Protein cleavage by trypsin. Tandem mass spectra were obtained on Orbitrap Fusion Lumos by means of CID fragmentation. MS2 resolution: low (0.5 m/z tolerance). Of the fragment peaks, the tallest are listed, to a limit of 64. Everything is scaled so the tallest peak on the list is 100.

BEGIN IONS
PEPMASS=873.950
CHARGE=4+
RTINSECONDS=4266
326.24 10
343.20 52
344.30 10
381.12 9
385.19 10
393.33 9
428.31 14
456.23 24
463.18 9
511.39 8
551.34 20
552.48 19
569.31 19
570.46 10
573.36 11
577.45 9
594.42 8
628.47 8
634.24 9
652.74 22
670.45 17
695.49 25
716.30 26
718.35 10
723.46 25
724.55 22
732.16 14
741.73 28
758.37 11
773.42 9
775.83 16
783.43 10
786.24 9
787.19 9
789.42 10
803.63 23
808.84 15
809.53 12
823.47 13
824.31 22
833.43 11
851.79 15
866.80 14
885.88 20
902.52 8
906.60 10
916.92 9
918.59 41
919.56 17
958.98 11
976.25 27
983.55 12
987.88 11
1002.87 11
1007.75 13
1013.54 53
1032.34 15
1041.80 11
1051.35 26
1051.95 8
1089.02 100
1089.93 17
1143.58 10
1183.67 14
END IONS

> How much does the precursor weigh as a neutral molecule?
Taking the proton mass 1.00728 off the m/z and then multiplying by 4 gives 3491.771 Da.

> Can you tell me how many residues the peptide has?
34 residues in total.

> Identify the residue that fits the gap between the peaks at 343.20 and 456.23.
Gap: 113.03 | Match: leucine or isoleucine (L/I) | Residue mass: 113.08

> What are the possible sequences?
TQLLLTAVGVDHPGFVAAMSTTVAEHGGNWLGSR [very high]

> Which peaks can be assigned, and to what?
789.42 = y7, 983.55 = y9, 1183.67 = y11, 918.59 = y27^3, 1013.54 = y30^3, 1089.02 = y32^3, 343.20 = b3, 456.23 = b4, 569.31 = b5, 670.45 = b6, 551.34 = b5-H2O, 723.46 = b7-H2O, 823.47 = b8-NH3

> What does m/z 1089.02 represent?
m/z: 1089.02 | Ion: y32^3 | Description: the last 32 residues (LLLTAVGVDHPGFVAAMSTTVAEHGGNWLGSR), charge 3+

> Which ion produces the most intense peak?
The peak at m/z 1089.02 belongs to y32^3, i.e. the last 32 residues (LLLTAVGVDHPGFVAAMSTTVAEHGGNWLGSR), charge 3+.

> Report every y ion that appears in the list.
y7, y9, y11, y27, y30 and y32.